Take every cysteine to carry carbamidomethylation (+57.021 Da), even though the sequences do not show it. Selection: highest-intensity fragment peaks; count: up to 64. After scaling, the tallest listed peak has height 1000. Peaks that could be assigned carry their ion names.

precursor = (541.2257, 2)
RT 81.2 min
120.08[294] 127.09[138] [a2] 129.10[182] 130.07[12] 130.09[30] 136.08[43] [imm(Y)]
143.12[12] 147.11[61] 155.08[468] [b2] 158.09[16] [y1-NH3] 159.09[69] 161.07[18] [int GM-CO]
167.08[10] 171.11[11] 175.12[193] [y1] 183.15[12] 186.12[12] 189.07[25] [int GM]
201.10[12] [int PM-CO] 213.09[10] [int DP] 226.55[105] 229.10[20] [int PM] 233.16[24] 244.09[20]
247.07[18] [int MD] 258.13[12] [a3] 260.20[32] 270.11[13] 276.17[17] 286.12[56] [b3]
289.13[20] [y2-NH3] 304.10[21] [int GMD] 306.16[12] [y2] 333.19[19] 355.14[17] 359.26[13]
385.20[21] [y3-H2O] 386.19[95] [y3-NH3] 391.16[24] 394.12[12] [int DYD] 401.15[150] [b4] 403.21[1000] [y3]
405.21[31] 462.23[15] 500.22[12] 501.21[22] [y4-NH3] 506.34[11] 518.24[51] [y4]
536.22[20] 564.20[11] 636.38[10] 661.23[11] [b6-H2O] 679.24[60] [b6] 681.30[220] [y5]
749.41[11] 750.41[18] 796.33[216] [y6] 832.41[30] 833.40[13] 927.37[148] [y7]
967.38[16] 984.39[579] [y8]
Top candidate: PGMDYDPMR, probability 99%
Mods: none
Elemental formula: C45H68N12O15S2
Precursor mass error: -0.0 ppm
Explained intensity: 76%
Backbone bonds with an ion: 8 of 8
Measured neutral mass: 1080.437 Da
Termini: one end was not made by the enzyme

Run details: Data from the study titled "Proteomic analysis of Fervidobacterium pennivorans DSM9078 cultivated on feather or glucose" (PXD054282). Sample source (organism): Fervidobacterium pennivorans DSM 9078. The sample: strain: DSM 9078; genome: CP003260. Peptides were produced with trypsin as the protease. Spectra from Orbitrap Exploris 480.